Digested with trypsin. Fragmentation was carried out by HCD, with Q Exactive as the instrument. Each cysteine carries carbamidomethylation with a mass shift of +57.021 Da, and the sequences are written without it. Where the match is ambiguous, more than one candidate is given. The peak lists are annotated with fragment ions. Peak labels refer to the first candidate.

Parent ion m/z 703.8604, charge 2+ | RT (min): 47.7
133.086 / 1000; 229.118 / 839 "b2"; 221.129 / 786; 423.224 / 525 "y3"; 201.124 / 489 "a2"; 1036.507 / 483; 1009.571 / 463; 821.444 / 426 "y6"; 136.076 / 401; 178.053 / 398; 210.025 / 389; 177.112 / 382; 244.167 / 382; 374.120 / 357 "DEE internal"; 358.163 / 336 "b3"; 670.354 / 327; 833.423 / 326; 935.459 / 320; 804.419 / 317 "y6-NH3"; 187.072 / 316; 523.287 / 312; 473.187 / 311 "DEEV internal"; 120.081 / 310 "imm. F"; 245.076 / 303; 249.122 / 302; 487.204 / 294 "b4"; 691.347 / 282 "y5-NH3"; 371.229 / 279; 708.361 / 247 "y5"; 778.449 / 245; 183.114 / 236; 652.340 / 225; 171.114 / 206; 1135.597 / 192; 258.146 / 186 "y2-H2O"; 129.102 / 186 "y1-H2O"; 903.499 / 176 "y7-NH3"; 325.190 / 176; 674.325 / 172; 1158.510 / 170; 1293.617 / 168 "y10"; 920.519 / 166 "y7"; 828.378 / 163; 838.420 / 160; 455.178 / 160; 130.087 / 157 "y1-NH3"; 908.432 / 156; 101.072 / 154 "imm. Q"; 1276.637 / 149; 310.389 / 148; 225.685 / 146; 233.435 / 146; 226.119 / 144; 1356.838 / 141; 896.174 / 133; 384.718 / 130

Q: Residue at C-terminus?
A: Residue: lysine (K).

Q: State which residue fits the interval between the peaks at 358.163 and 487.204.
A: The interval measures 129.041 and matches glutamate (E), residue mass 129.043.

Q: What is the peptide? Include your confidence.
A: IDEEVIQR(+0.98)FEK
Confidence: 99%

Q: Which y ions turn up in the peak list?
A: y3, y5, y6, y7 and y10.